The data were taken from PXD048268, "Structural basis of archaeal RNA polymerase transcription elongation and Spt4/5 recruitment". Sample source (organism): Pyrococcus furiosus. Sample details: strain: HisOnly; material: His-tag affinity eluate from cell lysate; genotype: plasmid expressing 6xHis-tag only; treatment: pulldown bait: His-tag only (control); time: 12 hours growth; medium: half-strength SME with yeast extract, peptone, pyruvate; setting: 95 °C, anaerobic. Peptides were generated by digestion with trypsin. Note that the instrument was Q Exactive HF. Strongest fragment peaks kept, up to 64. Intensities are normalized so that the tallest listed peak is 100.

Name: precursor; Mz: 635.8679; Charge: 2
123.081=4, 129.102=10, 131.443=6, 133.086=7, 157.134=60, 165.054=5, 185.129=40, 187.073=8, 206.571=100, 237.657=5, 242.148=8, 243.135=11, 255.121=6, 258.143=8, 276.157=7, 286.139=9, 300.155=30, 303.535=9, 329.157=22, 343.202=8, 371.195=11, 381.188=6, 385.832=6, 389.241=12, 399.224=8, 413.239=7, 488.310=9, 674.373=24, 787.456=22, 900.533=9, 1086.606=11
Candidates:
- LAGELLADVLEK (confident, 99%)
Modifications: none
Formula: C57H99N13O19
Mass error: +2.5 ppm
Annotated peaks:
- 276.157: y2
- 389.241: y3
- 488.310: y4
- 674.373: y6
- 787.456: y7
- 900.533: y8
- 1086.606: y10
- 185.129: b2
- 242.148: b3
- 371.195: b4
- 129.102: y1-H2O
- 258.143: y2-H2O
- 157.134: a2
- 187.073: internal-GE
- 243.135: internal-EL
- 286.139: internal-ADV
- 300.155: internal-GEL
- 399.224: internal-LADV
- 413.239: internal-GELL